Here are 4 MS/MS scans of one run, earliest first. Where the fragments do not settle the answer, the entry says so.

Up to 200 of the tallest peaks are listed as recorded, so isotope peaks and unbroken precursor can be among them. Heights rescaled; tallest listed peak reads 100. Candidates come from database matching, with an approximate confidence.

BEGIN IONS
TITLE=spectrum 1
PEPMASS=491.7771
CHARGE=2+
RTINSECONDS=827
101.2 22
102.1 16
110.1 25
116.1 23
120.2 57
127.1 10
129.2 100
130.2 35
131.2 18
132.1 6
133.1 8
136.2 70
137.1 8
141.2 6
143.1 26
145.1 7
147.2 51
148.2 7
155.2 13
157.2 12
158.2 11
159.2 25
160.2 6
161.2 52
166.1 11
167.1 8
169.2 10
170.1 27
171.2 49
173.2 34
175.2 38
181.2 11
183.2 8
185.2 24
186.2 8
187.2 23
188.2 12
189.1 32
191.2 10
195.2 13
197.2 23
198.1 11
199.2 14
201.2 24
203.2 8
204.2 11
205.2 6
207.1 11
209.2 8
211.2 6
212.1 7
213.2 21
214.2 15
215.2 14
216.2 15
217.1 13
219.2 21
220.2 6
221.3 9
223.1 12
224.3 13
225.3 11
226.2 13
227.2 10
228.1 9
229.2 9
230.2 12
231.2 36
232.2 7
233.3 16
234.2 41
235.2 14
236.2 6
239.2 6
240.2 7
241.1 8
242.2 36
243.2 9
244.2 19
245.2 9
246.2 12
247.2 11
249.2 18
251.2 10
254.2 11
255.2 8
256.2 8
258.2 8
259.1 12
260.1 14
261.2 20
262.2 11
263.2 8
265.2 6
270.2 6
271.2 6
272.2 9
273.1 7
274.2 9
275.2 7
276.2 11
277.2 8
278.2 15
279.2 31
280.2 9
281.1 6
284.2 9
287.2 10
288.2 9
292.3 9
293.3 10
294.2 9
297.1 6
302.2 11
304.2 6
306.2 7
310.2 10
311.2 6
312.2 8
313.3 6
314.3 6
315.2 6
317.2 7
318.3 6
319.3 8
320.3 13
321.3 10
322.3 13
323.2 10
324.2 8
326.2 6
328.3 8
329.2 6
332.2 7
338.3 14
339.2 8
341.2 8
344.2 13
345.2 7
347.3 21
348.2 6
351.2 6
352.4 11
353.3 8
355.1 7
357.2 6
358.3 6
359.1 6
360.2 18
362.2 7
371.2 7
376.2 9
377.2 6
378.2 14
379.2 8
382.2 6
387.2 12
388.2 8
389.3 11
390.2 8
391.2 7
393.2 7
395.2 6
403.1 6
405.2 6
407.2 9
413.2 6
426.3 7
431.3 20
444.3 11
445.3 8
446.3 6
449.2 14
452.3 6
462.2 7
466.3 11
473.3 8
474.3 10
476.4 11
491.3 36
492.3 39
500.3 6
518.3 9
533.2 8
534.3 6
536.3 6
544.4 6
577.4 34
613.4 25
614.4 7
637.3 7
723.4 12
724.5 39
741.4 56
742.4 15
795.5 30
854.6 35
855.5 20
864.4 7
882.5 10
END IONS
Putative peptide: KLQFQYR
Estimated probability: 95%
Close rivals: none close
What each peak is:
175.2 y1
338.3 y2
466.3 y3
613.4 y4
741.4 y5
854.6 y6
242.2 b2
157.2 y1-H2O
224.3 b2-H2O
500.3 b4-NH3
101.2 a1
120.2 immonium F
136.2 immonium Y
614.4 y4 M+1
742.4 y5 M+1
855.5 y6 M+1

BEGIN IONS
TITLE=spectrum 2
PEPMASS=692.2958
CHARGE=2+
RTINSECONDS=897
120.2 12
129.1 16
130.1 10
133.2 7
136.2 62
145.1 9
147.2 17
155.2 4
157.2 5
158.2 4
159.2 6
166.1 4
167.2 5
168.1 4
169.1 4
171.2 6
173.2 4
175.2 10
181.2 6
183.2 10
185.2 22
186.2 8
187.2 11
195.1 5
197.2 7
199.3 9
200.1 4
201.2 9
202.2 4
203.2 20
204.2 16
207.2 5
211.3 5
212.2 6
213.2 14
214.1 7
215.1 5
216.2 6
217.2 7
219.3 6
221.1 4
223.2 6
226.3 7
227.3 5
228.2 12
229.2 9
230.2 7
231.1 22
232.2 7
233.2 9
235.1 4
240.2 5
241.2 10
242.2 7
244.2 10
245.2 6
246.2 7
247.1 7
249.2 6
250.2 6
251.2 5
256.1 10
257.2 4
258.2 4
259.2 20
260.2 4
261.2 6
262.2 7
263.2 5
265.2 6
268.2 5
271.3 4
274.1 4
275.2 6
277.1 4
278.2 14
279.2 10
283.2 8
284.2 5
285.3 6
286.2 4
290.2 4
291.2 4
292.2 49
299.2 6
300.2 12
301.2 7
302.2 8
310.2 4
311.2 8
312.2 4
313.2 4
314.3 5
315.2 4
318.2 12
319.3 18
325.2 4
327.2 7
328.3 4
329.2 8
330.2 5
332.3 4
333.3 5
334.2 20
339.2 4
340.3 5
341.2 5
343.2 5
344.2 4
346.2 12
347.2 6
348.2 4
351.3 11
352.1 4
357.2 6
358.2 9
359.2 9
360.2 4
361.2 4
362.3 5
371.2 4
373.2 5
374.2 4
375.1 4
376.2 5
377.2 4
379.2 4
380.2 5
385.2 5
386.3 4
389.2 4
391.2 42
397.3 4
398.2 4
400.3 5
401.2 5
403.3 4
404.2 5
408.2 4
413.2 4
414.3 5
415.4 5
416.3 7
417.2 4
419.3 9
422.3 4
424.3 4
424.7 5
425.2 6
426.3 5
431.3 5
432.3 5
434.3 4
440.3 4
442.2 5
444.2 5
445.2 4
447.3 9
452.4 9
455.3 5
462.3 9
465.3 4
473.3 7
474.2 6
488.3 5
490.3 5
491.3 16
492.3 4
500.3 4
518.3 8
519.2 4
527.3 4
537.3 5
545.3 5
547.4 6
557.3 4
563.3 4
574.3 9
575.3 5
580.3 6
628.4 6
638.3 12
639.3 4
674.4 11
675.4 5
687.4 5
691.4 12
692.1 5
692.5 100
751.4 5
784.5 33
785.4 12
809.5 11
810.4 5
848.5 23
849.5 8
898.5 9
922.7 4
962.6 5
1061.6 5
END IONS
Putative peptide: EEYNPLM[Oxidation]GDGSR
Estimated probability: 95%
Close rivals: none close
What each peak is:
175.2 y1
262.2 y2
319.3 y3
434.3 y4
491.3 y5
638.3 y6
751.4 y7
848.5 y8
962.6 y9
259.2 b2
422.3 b3
157.2 y1-H2O
244.2 y2-H2O
302.2 y3-NH3
241.2 b2-H2O
404.2 b3-H2O
518.3 b4-H2O
231.1 a2
136.2 immonium Y
492.3 y5 M+1
639.3 y6 M+1
849.5 y8 M+1

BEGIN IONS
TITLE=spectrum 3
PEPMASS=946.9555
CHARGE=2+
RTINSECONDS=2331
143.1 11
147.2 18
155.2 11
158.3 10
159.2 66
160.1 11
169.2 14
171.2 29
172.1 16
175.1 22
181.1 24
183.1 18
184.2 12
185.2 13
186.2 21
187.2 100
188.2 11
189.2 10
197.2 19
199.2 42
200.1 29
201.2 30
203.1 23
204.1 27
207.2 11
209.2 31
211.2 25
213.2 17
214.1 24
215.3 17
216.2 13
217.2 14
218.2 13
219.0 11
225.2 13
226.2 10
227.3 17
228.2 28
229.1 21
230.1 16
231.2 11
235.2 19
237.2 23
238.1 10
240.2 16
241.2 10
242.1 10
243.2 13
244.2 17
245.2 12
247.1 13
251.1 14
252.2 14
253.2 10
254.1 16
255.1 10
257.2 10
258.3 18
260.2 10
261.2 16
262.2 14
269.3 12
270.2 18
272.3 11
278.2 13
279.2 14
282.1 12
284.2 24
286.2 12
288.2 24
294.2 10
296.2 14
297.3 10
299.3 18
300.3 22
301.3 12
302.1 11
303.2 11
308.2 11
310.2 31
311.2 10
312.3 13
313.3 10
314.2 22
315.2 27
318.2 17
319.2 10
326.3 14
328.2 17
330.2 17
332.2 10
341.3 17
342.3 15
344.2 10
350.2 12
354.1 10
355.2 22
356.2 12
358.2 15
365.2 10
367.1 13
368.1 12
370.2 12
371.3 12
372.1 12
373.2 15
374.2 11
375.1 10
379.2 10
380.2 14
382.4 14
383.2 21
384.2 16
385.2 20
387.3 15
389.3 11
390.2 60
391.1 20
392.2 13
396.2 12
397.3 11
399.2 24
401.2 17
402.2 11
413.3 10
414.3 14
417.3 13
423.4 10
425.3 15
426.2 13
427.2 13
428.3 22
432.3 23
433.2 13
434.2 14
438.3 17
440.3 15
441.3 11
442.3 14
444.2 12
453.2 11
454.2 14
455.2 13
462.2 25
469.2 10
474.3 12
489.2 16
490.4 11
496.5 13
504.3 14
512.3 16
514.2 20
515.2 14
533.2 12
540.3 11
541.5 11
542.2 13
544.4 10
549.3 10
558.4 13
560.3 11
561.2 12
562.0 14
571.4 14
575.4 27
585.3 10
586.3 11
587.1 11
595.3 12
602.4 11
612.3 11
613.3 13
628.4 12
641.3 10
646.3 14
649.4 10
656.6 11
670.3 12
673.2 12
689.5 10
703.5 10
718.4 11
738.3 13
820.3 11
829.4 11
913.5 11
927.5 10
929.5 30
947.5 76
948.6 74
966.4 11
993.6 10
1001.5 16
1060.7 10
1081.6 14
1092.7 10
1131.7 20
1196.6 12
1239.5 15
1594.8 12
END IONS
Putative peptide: unassigned

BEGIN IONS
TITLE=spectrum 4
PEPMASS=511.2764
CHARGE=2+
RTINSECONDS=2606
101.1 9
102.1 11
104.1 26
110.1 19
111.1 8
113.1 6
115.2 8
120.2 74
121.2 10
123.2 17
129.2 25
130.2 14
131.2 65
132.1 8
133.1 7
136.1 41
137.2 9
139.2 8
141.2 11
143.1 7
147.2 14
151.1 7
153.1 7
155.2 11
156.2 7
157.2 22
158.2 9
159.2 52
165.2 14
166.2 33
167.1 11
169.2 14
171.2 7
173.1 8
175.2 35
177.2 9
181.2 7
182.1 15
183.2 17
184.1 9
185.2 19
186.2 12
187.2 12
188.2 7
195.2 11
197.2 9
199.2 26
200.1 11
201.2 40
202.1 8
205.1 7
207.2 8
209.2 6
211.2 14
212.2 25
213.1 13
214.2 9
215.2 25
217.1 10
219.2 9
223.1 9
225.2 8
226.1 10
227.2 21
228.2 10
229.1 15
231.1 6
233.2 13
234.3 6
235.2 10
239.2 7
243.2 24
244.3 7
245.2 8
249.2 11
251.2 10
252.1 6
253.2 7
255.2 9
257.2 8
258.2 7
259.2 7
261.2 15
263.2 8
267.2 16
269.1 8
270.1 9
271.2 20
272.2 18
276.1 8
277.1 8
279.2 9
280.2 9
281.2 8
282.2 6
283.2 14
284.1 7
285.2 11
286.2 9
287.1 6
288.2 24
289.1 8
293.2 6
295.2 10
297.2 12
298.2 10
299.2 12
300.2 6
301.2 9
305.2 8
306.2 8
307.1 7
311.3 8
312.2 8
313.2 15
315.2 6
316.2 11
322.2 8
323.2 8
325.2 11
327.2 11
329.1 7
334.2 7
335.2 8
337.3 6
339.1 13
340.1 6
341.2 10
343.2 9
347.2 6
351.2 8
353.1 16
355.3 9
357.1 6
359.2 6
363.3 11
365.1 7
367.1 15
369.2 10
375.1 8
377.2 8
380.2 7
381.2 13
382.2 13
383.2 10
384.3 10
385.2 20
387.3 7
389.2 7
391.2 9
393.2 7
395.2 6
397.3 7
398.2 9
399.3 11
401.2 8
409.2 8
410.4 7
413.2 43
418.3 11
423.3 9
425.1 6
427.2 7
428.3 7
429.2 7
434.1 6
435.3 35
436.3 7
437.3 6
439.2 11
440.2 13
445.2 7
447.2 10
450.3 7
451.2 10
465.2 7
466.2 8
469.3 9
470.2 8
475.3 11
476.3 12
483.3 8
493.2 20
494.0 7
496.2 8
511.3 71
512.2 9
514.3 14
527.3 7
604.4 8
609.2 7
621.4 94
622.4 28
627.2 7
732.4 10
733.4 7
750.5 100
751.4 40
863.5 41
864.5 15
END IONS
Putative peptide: SAIEWFLR
Estimated probability: 98%
Close rivals: none close
What each peak is:
175.2 y1
288.2 y2
435.3 y3
621.4 y4
750.5 y5
863.5 y6
272.2 b3
401.2 b4
604.4 y4-NH3
131.2 a2
120.2 immonium F
436.3 y3 M+1
622.4 y4 M+1
751.4 y5 M+1
864.5 y6 M+1

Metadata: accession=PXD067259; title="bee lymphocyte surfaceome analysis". The material is from Apis mellifera. The sample: material: hemocytes; extract: cell-surface tryptic shaving peptides. Digest: trypsin. Data were collected with HCD fragmentation on Orbitrap Exploris 240. Low-resolution MS/MS; allow 0.5 m/z on fragment masses.